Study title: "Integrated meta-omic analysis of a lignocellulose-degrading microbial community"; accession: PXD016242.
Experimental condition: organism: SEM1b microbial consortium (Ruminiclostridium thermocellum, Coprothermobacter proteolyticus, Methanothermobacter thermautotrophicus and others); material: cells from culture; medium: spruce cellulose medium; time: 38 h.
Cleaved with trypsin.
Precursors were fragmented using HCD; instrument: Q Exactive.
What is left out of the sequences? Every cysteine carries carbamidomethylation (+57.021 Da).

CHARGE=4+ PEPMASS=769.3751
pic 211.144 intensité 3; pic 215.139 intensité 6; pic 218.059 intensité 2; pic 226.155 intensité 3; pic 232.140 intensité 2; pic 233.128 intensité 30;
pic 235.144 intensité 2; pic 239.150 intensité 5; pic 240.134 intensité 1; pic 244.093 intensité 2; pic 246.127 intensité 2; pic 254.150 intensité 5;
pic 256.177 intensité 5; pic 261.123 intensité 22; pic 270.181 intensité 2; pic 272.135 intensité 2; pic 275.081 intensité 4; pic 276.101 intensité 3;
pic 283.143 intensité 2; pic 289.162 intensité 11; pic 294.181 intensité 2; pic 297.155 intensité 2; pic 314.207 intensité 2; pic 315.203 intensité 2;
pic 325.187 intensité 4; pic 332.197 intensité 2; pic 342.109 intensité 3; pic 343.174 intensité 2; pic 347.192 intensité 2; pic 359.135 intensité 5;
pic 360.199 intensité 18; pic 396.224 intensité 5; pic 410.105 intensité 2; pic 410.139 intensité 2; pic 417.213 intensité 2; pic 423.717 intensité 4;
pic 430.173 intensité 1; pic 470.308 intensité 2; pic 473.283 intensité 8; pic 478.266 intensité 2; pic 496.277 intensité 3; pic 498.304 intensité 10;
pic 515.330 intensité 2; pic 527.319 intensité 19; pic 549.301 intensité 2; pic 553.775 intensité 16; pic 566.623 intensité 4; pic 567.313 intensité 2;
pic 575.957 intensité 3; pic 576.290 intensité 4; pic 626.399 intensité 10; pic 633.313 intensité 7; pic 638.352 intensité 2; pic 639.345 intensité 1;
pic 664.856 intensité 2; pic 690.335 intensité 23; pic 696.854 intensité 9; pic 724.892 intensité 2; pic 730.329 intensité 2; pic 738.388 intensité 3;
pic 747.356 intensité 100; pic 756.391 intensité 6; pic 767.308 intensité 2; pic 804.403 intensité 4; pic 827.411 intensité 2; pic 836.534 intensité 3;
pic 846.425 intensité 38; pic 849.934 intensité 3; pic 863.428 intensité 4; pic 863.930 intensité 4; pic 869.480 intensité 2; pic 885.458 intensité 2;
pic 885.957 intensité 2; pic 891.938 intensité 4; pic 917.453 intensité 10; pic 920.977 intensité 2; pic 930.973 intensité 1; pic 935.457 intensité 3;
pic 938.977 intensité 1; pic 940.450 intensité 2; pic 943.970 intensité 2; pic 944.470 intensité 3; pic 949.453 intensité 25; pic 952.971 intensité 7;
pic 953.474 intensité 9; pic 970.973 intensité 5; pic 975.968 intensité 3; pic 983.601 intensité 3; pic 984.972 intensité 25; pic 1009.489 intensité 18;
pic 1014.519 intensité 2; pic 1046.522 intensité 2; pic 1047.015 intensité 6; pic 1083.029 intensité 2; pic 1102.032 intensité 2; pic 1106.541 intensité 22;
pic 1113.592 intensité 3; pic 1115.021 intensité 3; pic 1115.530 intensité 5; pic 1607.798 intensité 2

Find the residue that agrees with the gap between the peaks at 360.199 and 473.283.
For a gap of 113.084, the match is leucine or isoleucine (L/I), with residue mass 113.084.

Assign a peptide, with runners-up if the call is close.
#1 VRLEKPLFM(ox)M(ox)DFWGDAPYVGGCIAGGR	0.99

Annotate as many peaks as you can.
int PL (211.144) | int GC (218.059) | int KP (226.155) | y2 (232.140) | int PY-CO (233.128) | b2-NH3 (239.150) | int GDA (244.093) | b2 (256.177) | int PY (261.123) | y3-NH3 (272.135) | int GGC (275.081) | y3 (289.162) | y4-NH3 (343.174) | int WGD (359.135) | y4 (360.199) | int M(ox)M(ox)D (410.105) | int M(ox)DF (410.139) | int PYVG (417.213) | y9^2+ (423.717) | int WGDA (430.173) | a4 (470.308) | y5 (473.283) | b4 (498.304) | y11^2+ (553.775) | b13^3+ (575.957) | b13^3+ 13C (576.290) | b5 (626.399) | y6 (633.313) | b10^2+ (639.345) | y7 (690.335) | b11^2+ (696.854) | y8-NH3 (730.329) | y8 (747.356) | int PLFM(ox)M(ox)D (767.308) | b7 (836.534) | y9 (846.425) | b13^2+ (863.428) | b13^2+ 13C (863.930) | b14^2+ (891.938) | b15^2+ (949.453) | b16-H2O^2+ (975.968) | b8 (983.601) | b16^2+ (984.972) | y10 (1009.489) | y11 (1106.541) | b18^2+ (1115.021) | b18^2+ 13C (1115.530)

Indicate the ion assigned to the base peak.
The ion observed at m/z 747.356 is y8. It represents the last 8 residues (GGCIAGGR), charge 1+.

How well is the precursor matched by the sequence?
Theoretical m/z 769.3726; mass error +3.3 ppm.